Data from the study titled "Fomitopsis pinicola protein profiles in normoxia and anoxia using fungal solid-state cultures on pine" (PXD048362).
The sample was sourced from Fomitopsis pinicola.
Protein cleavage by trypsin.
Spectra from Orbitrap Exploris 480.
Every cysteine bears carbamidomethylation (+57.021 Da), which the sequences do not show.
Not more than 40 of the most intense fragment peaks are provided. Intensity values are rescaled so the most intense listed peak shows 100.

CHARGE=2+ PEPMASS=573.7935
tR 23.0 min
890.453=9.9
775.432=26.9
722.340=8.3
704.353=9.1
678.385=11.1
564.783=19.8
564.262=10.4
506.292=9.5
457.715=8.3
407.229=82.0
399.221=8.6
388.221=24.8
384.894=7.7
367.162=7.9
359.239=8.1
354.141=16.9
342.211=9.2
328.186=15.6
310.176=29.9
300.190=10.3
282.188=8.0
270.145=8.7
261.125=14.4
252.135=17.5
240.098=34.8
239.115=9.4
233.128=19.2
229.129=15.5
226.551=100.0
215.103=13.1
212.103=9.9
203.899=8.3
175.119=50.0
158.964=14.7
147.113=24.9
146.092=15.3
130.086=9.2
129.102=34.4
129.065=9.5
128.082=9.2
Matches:
#1 QQDPATVPYK (confidence 0.99)
Molecular formula: C51H79N13O17; Calculated monoisotopic mass: 1145.5717 Da; Cleavages seen: 7 of 9; Precursor neutral mass: 1145.572 Da; Order not shown by the fragments: A5-T6
Matched peaks: 407.229 y3; 240.098 b2-NH3; 129.102 y1-H2O; 310.176 y2; 775.432 y7; 147.113 y1; 388.221 y7++; 564.783 precursor-H2O++; 233.128 int. PY-CO; 252.135 int. PAT-H2O; 354.141 b3-H2O; 229.129 a2; 261.125 int. PY; 678.385 y6; 890.453 y8; 506.292 y4; 239.115 b2-H2O; 130.086 y1-NH3; 270.145 int. PAT; 722.340 b7-H2O